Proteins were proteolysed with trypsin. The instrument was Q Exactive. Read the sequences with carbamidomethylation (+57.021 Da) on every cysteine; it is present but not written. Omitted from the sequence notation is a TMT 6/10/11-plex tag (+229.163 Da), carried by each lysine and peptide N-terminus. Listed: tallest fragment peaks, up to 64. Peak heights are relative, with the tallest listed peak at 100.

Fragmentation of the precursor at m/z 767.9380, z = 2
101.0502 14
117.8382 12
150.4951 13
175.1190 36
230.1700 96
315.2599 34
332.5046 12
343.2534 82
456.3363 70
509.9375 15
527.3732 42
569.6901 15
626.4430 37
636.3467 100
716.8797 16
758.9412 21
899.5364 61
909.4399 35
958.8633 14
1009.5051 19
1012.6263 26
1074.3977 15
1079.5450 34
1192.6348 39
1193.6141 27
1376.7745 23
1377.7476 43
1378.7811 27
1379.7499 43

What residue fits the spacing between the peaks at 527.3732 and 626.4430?
Here the gap is 99.0698, a match for valine (V) with its residue mass of 99.0684.

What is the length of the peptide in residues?
Its length is 12 residues.

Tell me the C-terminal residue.
Arginine [R].

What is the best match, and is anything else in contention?
LLAVGTDLYGQR, confident

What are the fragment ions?
175.1190 -> y1; 636.3467 -> y5; 909.4399 -> y8; 1079.5450 -> y10; 1192.6348 -> y11; 343.2534 -> b1; 456.3363 -> b2; 527.3732 -> b3; 626.4430 -> b4; 899.5364 -> b7; 1012.6263 -> b8; 315.2599 -> a1; 758.9412 -> precursor-H2O++; 230.1700 -> whole tag

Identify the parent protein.
Glucose-fructose oxidoreductase domain-containing protein 1 (Gfod1, Q3UHD2), residues 258 to 269.

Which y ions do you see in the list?
y1, y5, y8, y10 and y11.